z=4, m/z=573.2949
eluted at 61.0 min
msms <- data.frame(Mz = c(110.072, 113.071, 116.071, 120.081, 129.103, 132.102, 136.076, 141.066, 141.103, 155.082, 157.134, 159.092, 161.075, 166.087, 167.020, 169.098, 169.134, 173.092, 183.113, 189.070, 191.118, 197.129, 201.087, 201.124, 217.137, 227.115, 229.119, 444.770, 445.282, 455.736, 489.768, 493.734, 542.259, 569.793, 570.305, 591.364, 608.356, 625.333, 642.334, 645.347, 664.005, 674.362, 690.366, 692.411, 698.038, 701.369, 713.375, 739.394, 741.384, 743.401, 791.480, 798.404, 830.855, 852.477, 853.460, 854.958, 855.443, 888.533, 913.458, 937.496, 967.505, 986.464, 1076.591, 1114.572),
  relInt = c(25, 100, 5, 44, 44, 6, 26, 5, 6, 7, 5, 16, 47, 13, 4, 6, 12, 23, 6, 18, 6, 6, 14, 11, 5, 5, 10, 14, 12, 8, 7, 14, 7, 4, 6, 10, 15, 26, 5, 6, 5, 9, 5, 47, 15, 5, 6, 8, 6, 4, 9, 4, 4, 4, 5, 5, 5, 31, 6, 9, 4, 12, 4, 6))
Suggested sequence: GMLDPAEKDEKGMPVTARVVF (highly likely)
Modifications: none
Chemical formula: C100H164N26O31S2
Backbone bonds with an ion: 9 of 20
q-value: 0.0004
Protein's organism: Homo sapiens
Precursor neutral mass: 2289.150 Da
Stretches of unproven order: G1-M2, L3-D4, P5-A6, E7-K11, G12-M13, A17-V20
Fragment assignments:
  166.09 y1
  591.36 y5
  692.41 y6
  791.48 y7
  888.53 y8
  444.77 y8^2
  1076.59 y10
  853.46 y15^2
  937.50 y17^2
  625.33 y17^3
  701.37 y19^3
  189.07 b2
  161.08 a2
  120.08 immonium F

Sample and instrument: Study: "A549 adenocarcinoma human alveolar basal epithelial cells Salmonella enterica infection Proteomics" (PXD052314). Species listed for the study: Escherichia coli and Homo sapiens. The study asks whether proteasome-derived peptides act as antimicrobial defense peptides and how proteasome composition changes during bacterial infection. A549 lung epithelial cells were infected with Salmonella enterica for 1 or 4 hours in triplicate and analysed by whole-cell shotgun proteomics, peptidomics of proteasome-derived peptides (MAPP) and proteasome pull-down proteomics. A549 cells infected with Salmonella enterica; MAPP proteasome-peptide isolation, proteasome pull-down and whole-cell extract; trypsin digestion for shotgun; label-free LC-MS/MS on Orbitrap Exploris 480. Sample details: strain: A549; material: cells. Keep in mind that nobody digested this sample with a protease before measuring it. Data were collected with HCD fragmentation on Orbitrap Exploris 480.